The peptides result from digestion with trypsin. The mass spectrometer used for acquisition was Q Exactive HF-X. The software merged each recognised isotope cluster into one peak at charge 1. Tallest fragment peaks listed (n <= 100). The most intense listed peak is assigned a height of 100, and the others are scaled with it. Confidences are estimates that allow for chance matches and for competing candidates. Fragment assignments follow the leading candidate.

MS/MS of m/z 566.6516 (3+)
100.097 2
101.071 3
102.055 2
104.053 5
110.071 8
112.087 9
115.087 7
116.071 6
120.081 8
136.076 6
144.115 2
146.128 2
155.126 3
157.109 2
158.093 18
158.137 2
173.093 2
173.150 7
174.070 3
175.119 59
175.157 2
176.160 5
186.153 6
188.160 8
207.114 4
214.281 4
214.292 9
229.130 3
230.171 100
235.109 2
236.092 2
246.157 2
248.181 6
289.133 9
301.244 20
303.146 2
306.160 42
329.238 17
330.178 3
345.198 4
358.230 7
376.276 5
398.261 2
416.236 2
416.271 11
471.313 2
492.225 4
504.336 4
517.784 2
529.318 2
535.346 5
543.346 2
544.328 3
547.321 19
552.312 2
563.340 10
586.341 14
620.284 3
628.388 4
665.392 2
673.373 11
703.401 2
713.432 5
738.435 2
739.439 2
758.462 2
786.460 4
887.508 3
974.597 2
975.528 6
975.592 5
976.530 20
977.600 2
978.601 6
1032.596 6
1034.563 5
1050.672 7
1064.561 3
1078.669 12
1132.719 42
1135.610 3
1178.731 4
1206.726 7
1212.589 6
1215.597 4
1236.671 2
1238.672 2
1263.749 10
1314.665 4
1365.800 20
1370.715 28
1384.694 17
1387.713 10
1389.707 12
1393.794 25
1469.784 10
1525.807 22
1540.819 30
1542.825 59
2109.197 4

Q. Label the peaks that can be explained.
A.
175.119  y1 +R
306.160  y2 +M
492.225  y4 +GE
620.284  y5 +Q
1034.563  y7 +GK[TMT6plex]
517.784  y7^2
1135.610  y8 +T
329.238  b1 +[TMT6plex]-V
416.271  b2 +S
563.340  b3 +F
1078.669  b6 +TGK[TMT6plex]
1206.726  b7 +Q
1263.749  b8 +G
157.109  y1-H2O
158.093  y1-NH3
289.133  y2-NH3
398.261  b2-H2O
703.401  b5-H2O
301.244  a1
535.346  a3
1050.672  a6
1178.731  a7
543.346  GK[TMT6plex]Q internal
101.071  Imm-Q
102.055  Imm-E
104.053  Imm-M
112.087  Imm-R-NH3
120.081  Imm-F
230.171  intact tag

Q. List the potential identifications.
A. [TMT6plex]-VSFTGK[TMT6plex]QGEMR [99%]

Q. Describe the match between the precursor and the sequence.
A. A theoretical m/z of 566.6518 puts the error at -0.4 ppm.

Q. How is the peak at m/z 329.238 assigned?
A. Peak m/z 329.238 -> b1: the first residue (V), charge 1+.

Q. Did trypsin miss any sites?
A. The enzyme failed to cut after K6, giving a count of 1.